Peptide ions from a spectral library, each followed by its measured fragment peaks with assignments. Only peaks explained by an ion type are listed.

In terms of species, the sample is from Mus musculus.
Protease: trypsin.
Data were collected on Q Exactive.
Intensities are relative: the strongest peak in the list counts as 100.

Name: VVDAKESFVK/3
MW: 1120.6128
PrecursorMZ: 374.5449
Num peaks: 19
84.081 13 K-NH3 immonium
129.102 36 y1-H2O
130.086 12 y1-NH3
147.113 18 y1
171.149 26 a2
246.181 10 y2
346.141 10 int(ESF-H2O)
360.700 11 y6-NH3++
364.149 10 int(ESF)
369.212 25 y6++
404.731 42 y7++
462.243 44 y8++
480.281 29 y4
492.243 9 int(KESF)
511.777 17 y9++
609.323 100 y5
737.413 63 y6
808.452 37 y7
923.469 26 y8
Estimated confidence: 0.99

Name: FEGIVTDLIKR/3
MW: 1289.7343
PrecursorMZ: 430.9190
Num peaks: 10
120.081 19 F immonium
175.119 9 y1
249.123 9 a2
373.231 12 y6++
422.766 8 y7++
529.382 19 y4
644.406 31 y5
727.439 10 y6-H2O
745.455 100 y6
844.521 66 y7
Estimated confidence: 0.99